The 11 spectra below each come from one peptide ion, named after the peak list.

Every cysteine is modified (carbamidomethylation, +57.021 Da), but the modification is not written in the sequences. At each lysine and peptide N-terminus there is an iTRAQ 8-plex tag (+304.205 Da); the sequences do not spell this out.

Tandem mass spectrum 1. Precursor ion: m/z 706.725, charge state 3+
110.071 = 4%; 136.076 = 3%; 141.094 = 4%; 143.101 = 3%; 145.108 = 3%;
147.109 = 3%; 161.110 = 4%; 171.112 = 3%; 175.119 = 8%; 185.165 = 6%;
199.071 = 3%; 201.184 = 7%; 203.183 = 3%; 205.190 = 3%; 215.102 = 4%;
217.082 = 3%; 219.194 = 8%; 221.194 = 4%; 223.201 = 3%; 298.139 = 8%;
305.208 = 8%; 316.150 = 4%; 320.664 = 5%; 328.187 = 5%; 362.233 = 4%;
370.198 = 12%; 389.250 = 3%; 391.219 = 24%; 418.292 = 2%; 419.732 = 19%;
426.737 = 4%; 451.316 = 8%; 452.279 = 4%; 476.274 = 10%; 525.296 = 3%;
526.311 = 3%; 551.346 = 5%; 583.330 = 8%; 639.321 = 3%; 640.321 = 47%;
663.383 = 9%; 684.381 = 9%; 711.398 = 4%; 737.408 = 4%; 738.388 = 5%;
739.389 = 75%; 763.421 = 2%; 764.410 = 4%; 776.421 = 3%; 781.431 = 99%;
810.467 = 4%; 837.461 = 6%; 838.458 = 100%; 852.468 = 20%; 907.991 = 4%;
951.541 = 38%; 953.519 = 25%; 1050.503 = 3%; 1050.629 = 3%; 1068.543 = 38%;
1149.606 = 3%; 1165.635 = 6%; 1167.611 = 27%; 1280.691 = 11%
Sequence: GYDVVIVDTAPTGHTLR, probability 0.99
Elemental formula: C87[13C]7H152N25[15N]O29
Explained intensity: 78%
Observed mass: 2117.153 Da
Peaks accounted for:
838.458 → b5
781.431 → y7
739.389 → b4
640.321 → b3
1068.543 → y10
951.541 → b6
1167.611 → y11
953.519 → y9
391.219 → y7(2+)
852.468 → y8
1280.691 → y12
684.381 → y6
298.139 → int VDT-H2O
175.119 → y1
583.330 → y5
1165.635 → b8
328.187 → int IVD
764.410 → y7-NH3
426.737 → y8(2+)
810.467 → a5
362.233 → b1
711.398 → a4
110.071 → imm H
316.150 → int VDT
215.102 → int DV
1149.606 → y11-H2O
199.071 → int DT-H2O
136.076 → imm Y
525.296 → b2
526.311 → y4
217.082 → int DT
389.250 → y3
763.421 → y7-H2O

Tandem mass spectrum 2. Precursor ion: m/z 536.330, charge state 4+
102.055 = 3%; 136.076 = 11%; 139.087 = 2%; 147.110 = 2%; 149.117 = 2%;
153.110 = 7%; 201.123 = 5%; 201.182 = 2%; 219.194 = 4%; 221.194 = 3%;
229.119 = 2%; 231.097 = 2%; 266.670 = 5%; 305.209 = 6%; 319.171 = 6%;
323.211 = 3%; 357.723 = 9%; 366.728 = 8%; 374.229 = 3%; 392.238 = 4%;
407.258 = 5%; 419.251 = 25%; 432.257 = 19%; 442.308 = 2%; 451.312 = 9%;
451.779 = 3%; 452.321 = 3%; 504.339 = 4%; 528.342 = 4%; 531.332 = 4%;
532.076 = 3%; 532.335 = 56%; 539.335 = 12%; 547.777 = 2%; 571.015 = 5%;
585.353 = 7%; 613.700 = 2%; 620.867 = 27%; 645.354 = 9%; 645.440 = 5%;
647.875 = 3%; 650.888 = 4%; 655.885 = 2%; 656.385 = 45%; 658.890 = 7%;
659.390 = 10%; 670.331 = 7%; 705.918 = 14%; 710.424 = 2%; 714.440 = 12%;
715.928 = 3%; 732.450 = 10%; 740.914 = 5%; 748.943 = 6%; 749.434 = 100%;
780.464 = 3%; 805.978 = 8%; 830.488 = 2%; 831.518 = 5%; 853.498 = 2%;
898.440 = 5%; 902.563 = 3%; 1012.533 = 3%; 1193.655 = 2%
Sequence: NLLSVAYKNVIGSR, probability 0.99
Elemental formula: C82[13C]14H164N26[15N]2O26
Explained intensity: 68%
Observed mass: 2141.291 Da
Peaks accounted for:
749.434 → y11(2+)
532.335 → b2
656.385 → y9(2+)
620.867 → y8(2+)
419.251 → b1
432.257 → y4
705.918 → y10(2+)
714.440 → b4-H2O
539.335 → y7(2+)
136.076 → imm Y
732.450 → b4
805.978 → y12(2+)
305.209 → tag ion
319.171 → y3
831.518 → b5
740.914 → y11-NH3(2+)
201.123 → int LS
504.339 → a2
902.563 → b6
532.076 → prec-NH3(4+)
647.875 → y9-NH3(2+)

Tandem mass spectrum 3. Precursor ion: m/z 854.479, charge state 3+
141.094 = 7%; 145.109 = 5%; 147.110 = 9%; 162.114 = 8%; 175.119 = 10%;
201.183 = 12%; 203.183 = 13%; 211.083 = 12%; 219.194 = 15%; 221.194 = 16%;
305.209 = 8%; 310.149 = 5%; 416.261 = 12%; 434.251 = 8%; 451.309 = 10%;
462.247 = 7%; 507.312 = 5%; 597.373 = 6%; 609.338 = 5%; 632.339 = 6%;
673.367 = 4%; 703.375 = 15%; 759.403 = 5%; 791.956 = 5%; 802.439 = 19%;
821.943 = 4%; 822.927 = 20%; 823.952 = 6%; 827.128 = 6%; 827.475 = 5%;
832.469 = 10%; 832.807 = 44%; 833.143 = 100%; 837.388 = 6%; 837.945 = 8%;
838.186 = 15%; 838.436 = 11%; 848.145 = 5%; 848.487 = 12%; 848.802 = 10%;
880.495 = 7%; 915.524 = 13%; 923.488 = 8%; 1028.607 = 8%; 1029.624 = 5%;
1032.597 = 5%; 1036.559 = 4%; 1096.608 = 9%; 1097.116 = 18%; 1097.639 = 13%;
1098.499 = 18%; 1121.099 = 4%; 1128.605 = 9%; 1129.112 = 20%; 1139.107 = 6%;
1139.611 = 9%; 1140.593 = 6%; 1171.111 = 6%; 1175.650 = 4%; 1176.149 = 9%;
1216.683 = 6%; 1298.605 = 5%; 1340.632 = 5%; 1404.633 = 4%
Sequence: EFKGM(+15.99)QSTLLVATDVAAR, probability 0.99
Elemental formula: C98[13C]14H189N29[15N]2O34S
Explained intensity: 37%
Observed mass: 2560.415 Da
Peaks accounted for:
833.143 → prec-CH4SO(3+)
802.439 → y8
703.375 → y7
915.524 → y9
416.261 → y4
848.487 → prec-H2O(3+)
848.802 → prec-NH3(3+)
175.119 → y1
305.209 → tag ion
1028.607 → y10
434.251 → b1
880.495 → b10(2+)
632.339 → y6
823.952 → b9(2+)
1216.683 → y12
507.312 → b3(2+)
609.338 → b5(2+)
673.367 → b6(2+)

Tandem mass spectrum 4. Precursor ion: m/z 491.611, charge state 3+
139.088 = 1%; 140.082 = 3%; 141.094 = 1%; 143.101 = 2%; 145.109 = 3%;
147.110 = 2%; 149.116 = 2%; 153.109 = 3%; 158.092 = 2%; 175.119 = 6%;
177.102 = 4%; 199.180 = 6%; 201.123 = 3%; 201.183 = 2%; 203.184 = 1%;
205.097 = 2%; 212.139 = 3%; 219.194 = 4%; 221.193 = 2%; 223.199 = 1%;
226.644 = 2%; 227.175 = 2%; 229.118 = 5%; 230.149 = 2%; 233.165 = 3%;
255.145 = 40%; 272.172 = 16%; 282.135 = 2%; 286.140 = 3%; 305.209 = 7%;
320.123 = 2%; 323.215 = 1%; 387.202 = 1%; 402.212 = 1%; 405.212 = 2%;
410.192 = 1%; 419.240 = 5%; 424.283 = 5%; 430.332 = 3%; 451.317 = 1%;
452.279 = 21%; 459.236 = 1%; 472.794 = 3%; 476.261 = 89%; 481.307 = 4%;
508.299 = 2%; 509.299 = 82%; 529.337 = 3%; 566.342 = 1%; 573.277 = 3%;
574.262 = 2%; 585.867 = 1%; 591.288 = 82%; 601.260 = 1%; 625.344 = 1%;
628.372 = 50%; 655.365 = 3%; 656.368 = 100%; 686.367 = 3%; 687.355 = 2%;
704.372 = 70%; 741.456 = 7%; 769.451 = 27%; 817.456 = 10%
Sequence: FGFILDGFPR, probability 0.99
Elemental formula: C65[13C]7H105N16[15N]O16
Explained intensity: 90%
Observed mass: 1471.811 Da
Peaks accounted for:
656.368 → b3
476.261 → y4
591.288 → y5
509.299 → b2
704.372 → y6
628.372 → a3
255.145 → y2-NH3
769.451 → b4
452.279 → b1
272.172 → y2
817.456 → y7
741.456 → a4
175.119 → y1
199.180 → int IL-CO
229.118 → int LD
424.283 → a1
419.240 → y3
177.102 → int GF-CO
481.307 → a2
686.367 → y6-H2O
201.123 → int LD-CO
573.277 → y5-H2O
286.140 → int LDG
227.175 → int IL
574.262 → y5-NH3
158.092 → y1-NH3
205.097 → int GF
320.123 → int DGF
402.212 → y3-NH3
459.236 → y4-NH3

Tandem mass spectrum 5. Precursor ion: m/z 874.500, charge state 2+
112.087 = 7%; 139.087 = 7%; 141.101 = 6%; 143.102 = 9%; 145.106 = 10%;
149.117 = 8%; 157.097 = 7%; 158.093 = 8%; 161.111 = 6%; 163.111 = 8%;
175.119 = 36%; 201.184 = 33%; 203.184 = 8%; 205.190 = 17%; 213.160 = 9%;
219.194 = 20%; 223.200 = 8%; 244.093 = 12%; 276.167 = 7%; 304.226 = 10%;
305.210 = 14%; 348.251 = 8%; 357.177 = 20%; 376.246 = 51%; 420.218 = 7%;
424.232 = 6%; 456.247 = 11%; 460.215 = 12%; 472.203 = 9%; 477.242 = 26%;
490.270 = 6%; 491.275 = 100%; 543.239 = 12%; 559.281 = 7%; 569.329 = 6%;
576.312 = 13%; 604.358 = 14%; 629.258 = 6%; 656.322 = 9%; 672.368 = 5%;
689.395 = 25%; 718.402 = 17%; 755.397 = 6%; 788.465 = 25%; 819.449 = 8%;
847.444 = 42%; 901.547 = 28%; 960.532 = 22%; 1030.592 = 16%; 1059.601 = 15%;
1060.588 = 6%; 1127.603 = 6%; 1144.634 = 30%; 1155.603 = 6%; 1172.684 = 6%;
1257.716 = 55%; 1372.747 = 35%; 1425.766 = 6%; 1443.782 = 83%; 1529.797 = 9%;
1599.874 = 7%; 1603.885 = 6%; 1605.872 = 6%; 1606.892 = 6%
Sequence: ADINEIVLVGGSTR, probability 0.99
Elemental formula: C68[13C]7H130N21[15N]O25
Explained intensity: 67%
Observed mass: 1746.985 Da
Peaks accounted for:
491.275 → b2
1257.716 → y12
376.246 → b1
847.444 → b5
175.119 → y1
1372.747 → y13
1144.634 → y11
901.547 → y9
477.242 → y5
788.465 → y8
689.395 → y7
960.532 → b6
357.177 → int INE
718.402 → b4
1030.592 → y10
1059.601 → b7
604.358 → b3
576.312 → y6
460.215 → y5-NH3
244.093 → int NE
456.247 → int NEIV
472.203 → int DINE
213.160 → int IV
348.251 → a1
819.449 → a5
158.093 → y1-NH3
112.087 → imm R-NH3
157.097 → int VG
276.167 → y2
559.281 → y6-NH3
420.218 → y4
1127.603 → y11-NH3
1172.684 → b8
672.368 → y7-NH3

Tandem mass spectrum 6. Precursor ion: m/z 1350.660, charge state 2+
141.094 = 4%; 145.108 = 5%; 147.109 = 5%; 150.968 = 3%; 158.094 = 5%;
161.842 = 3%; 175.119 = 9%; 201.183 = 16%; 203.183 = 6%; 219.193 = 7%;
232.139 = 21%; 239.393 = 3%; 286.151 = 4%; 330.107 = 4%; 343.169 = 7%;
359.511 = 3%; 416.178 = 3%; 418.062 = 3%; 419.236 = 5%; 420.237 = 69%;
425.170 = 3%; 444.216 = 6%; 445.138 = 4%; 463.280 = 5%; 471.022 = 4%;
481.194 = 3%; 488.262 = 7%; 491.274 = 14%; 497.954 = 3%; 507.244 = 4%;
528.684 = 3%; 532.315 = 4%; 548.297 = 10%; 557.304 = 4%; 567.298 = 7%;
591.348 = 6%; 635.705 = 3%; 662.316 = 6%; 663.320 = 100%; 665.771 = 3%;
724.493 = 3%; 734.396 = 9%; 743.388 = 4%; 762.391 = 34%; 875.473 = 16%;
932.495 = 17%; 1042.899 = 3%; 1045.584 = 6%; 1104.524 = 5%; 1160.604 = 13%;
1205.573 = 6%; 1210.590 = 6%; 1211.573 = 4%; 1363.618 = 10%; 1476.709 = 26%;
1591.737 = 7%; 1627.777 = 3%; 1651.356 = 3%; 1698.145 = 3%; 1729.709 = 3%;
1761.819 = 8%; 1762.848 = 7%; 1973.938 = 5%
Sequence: DAGDVIGIDLGTTNSCVSIM(+15.99)EGR, probability 0.99
Elemental formula: C103[13C]7H186N31[15N]O42S2
Explained intensity: 66%
Observed mass: 2699.305 Da
Peaks accounted for:
663.320 → b4
420.237 → b1
762.391 → b5
1476.709 → y14-CH4SO
232.139 → y2
932.495 → b7
875.473 → b6
491.274 → b2
1160.604 → b9
1363.618 → y13-CH4SO
548.297 → b3
734.396 → a5
175.119 → y1
343.169 → y3-H2O
1591.737 → y15-CH4SO
1045.584 → b8
444.216 → y4-CH4SO
463.280 → a2
158.094 → y1-NH3
557.304 → y5-CH4SO

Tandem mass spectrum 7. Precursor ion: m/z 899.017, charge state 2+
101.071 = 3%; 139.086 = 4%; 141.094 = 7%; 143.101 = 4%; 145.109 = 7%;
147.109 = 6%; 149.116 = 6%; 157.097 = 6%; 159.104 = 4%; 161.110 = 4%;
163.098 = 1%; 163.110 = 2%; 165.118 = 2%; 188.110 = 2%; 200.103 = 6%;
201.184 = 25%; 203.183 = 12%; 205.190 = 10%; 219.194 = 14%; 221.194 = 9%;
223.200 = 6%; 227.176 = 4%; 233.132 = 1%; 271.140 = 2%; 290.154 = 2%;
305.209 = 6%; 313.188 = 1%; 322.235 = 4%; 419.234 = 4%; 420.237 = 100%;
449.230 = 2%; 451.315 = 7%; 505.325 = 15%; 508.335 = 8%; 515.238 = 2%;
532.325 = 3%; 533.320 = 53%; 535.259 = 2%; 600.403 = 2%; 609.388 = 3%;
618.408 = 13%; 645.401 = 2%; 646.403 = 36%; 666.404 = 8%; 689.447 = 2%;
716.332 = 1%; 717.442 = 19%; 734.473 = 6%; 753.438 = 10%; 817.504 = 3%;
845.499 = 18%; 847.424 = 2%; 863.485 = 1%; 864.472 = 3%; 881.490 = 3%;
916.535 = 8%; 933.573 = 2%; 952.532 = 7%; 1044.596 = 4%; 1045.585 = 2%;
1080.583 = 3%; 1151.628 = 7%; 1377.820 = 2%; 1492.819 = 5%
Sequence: DLIAQAQSGTGK, probability 0.99
Elemental formula: C63[13C]14H133N21[15N]2O25
Explained intensity: 67%
Observed mass: 1796.019 Da
Peaks accounted for:
420.237 → b1
533.320 → b2
646.403 → b3
717.442 → b4
845.499 → b5
505.325 → a2
618.408 → a3
753.438 → y5
916.535 → b6
508.335 → y2
666.404 → y4
451.315 → y1
1151.628 → y9
952.532 → y7
305.209 → tag ion
200.103 → int AQ
1044.596 → b7
227.176 → int LI
817.504 → a5
609.388 → y3
101.071 → imm Q
1080.583 → y8
881.490 → y6
864.472 → y6-NH3
689.447 → a4
271.140 → int AQA
313.188 → int IAQ
863.485 → y6-H2O

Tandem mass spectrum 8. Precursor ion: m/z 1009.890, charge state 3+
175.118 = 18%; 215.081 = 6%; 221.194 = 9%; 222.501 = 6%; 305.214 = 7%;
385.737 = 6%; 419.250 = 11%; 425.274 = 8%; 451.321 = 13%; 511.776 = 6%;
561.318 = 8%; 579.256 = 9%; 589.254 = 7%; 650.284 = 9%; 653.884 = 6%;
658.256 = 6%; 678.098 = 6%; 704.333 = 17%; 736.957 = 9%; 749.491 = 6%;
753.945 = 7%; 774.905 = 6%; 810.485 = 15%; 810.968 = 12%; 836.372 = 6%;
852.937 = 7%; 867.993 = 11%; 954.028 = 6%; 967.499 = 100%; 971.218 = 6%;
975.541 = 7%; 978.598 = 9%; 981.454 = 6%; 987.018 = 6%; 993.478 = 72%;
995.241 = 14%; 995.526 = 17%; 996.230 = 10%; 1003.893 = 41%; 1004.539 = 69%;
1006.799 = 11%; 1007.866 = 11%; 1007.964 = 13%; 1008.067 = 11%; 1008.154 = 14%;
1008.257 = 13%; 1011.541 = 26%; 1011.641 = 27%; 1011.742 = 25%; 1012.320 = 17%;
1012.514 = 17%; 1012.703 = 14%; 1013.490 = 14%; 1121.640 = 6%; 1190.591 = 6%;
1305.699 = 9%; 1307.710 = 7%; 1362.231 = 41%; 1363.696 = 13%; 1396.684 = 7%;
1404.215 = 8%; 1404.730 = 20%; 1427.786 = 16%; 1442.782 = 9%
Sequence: NGATFQVVGDDLTVTNIEKIER, probability 0.90
Elemental formula: C118[13C]14H219N35[15N]2O43
Explained intensity: 22%
Observed mass: 3026.648 Da
Peaks accounted for:
1004.539 → b7-H2O
1003.893 → prec-H2O(3+)
175.118 → y1
810.485 → y11(2+)
419.250 → b1
867.993 → y12(2+)
978.598 → y5
425.274 → y4(2+)
305.214 → tag ion
753.945 → y10(2+)
1121.640 → b8
653.884 → y8(2+)
954.028 → y14(2+)

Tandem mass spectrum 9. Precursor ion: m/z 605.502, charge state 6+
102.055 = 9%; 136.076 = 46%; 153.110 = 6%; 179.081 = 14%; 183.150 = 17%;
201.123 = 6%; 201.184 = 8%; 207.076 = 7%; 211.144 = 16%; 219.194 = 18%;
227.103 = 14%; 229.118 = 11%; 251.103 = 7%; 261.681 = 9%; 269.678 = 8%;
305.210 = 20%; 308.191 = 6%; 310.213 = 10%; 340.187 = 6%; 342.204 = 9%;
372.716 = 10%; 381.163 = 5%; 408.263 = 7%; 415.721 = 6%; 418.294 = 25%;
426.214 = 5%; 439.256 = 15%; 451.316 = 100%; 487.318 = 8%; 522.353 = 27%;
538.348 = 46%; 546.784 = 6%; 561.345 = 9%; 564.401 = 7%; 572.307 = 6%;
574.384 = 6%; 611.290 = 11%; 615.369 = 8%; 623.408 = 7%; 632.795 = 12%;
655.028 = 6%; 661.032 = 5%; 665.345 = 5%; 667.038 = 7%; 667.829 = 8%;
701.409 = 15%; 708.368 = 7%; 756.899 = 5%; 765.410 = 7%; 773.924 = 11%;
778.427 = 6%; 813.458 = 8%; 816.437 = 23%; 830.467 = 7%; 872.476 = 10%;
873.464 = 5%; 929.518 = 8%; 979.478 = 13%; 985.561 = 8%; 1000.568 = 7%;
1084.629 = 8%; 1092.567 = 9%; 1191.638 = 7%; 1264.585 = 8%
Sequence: ICQESGLVPIVEPEILIDGTHDLATTAK, probability 0.90
Elemental formula: C146[13C]14H267N39[15N]2O51S
Explained intensity: 40%
Observed mass: 3626.968 Da
Peaks accounted for:
451.316 → y1
522.353 → y2
418.294 → b1
305.210 → tag ion
439.256 → int PIVE
979.478 → b6
773.924 → y12(2+)
310.213 → int LVP
342.204 → int IVE
261.681 → y2(2+)
102.055 → imm E
1092.567 → b7
708.368 → y11-H2O(2+)
667.038 → y16(3+)
830.467 → y13(2+)
1191.638 → b8
623.408 → y3
765.410 → y12-NH3(2+)
340.187 → int PEI
665.345 → int PIVEPE

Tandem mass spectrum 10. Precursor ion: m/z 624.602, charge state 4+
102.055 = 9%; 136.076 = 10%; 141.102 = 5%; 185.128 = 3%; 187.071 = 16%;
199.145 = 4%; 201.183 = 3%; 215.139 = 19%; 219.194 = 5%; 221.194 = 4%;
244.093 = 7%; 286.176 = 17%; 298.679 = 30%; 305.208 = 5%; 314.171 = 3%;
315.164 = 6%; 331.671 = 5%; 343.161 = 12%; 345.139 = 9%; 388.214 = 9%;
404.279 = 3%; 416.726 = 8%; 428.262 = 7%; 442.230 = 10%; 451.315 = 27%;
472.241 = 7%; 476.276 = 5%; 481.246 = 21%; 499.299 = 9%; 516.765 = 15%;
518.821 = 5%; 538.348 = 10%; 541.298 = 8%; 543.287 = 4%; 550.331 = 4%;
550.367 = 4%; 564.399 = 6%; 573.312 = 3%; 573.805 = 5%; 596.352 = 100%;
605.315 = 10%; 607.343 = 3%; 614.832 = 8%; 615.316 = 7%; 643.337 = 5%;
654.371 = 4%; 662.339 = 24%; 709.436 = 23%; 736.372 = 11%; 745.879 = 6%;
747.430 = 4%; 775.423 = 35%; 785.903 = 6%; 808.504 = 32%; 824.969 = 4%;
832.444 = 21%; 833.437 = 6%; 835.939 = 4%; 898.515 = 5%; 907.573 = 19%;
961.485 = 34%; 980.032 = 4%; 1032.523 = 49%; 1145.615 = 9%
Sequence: GNEGLGEALTGADVVVIPAGVPR, probability 0.99
Elemental formula: C102[13C]7H183N30[15N]O35
Explained intensity: 66%
Observed mass: 2494.379 Da
Peaks accounted for:
596.352 → y6
1032.523 → b8
775.423 → b5
961.485 → b7
808.504 → y8
298.679 → y6(2+)
662.339 → b4
709.436 → y7
832.444 → b6
907.573 → y9
215.139 → int LT
286.176 → int ALT
187.071 → int EG
343.161 → int GADV
605.315 → b3
102.055 → imm E
1145.615 → b9
499.299 → y5
345.139 → int TGAD
428.262 → y4
244.093 → int NE
476.276 → b2
199.145 → int VV
747.430 → a5
185.128 → int AL
314.171 → int EAL

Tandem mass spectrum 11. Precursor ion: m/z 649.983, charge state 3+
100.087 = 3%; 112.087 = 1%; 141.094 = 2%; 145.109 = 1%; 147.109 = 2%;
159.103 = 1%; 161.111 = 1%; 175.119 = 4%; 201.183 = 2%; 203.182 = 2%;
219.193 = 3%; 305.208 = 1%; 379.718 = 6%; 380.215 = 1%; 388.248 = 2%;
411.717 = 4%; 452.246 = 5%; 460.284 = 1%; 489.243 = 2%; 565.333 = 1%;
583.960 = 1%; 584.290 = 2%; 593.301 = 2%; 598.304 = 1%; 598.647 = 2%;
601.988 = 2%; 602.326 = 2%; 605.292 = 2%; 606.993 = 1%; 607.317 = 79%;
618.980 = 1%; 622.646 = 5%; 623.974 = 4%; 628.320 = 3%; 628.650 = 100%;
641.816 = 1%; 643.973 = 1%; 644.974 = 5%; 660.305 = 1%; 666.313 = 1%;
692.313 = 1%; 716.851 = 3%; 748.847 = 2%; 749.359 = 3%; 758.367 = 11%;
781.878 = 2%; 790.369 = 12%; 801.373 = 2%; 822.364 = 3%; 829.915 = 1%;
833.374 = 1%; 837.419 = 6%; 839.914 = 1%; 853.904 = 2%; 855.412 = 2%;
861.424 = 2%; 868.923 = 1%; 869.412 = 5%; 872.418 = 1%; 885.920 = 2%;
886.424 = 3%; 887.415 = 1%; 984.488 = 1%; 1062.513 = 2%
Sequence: M(+15.99)LSCAGADRLSSGM(+15.99)R, probability 0.90
Elemental formula: C69[13C]7H134N25[15N]O27S3
Explained intensity: 42%
Observed mass: 1946.927 Da
Peaks accounted for:
628.650 → prec-CH4SO(3+)
379.718 → y7-CH4SO(2+)
452.246 → b1
175.119 → y1
411.717 → y7(2+)
716.851 → y14-CH4SO(2+)
602.326 → y6-CH4SO
748.847 → y14(2+)
489.243 → y5-CH4SO
1062.513 → b8-CH4SO
643.973 → prec-H2O(3+)
660.305 → y13-CH4SO(2+)
692.313 → y13(2+)
887.415 → b14(2+)
112.087 → imm R-NH3
565.333 → b2
641.816 → b9(2+)
666.313 → y6

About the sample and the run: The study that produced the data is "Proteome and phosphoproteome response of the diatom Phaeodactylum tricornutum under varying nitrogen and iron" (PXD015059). Sample organism: Phaeodactylum tricornutum. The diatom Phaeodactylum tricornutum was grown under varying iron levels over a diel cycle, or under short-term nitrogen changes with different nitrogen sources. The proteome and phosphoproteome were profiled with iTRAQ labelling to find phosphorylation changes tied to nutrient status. The protease here was trypsin. The mass spectrometer was LTQ Orbitrap Velos.